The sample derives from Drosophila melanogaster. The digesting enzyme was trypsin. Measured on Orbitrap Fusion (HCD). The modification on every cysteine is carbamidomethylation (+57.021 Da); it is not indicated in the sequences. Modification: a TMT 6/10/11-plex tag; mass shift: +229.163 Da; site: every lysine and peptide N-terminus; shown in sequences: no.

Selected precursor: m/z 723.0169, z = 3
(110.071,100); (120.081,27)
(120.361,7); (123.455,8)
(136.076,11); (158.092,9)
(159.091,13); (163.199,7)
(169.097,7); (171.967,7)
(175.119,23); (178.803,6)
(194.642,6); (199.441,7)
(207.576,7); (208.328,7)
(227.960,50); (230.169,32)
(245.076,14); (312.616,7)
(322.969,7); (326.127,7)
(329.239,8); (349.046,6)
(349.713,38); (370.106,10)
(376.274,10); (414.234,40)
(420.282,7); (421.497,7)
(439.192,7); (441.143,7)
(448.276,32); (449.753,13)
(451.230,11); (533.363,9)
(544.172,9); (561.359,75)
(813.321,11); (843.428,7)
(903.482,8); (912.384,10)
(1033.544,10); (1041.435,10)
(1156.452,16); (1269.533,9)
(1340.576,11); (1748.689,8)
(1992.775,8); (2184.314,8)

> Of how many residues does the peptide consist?
16 residues in total.

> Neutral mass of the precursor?
Using (m/z − 1.00728) × 3, the mass is 2166.029 Da.

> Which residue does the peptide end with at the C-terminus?
Arginine [R].

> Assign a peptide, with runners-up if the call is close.
AFLHEALDEVCSDFER
P(correct): 99%

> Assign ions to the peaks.
immonium H 110.07
immonium F 120.08
y1-NH3 158.09
y1 175.12
cleaved tag 230.17
DE internal 245.08
b4++ 349.71
b5++ 414.23
a2 420.28
b2 448.28
b6++ 449.75
y3 451.23
a3 533.36
b3 561.36
y6 813.32
y7 912.38
y8 1041.44
y9 1156.45
y10 1269.53
y11 1340.58

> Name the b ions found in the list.
b2, b3, b4, b5 and b6.

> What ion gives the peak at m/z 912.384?
m/z 912.384 is identified as y7, representing the last 7 residues (VCSDFER), charge 1+.

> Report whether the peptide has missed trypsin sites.
Missed sites: 0.